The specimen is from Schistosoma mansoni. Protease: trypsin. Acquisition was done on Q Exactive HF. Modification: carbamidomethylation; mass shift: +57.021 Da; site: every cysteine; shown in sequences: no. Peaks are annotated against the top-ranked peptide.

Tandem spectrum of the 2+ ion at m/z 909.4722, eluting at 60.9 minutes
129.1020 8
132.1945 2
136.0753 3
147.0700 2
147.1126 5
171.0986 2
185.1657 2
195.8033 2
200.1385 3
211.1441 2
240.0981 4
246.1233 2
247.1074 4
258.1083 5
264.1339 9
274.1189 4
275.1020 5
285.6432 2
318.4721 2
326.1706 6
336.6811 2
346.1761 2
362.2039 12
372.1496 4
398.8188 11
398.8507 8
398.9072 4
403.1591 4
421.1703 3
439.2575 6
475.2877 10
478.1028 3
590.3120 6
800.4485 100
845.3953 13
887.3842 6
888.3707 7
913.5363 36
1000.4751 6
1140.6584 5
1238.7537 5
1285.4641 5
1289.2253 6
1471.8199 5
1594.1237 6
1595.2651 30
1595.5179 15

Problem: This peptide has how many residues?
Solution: Residues: 15.

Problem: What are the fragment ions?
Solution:
147.1126  y1
362.2039  y3
475.2877  y4
590.3120  y5
800.4485  y7
913.5363  y8
1140.6584  y10
421.1703  b3
129.1020  y1-H2O
274.1189  b2-H2O
275.1020  b2-NH3
403.1591  b3-H2O
887.3842  b7-H2O
888.3707  b7-NH3
1000.4751  b8-H2O
264.1339  a2
211.1441  IP internal
240.0981  EQ-H2O internal
258.1083  EQ internal
326.1706  PLD internal
372.1496  QEN internal
439.2575  IPLD internal
136.0753  imm(Y)

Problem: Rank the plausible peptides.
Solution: QYEQENIIPLDLSQK, probability 0.90

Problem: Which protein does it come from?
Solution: Desmoplakin SH3 domain-containing protein (A0A5K4F4W9), residues 521 to 535 (shared; other genes: 1).

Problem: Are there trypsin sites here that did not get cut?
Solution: No, none.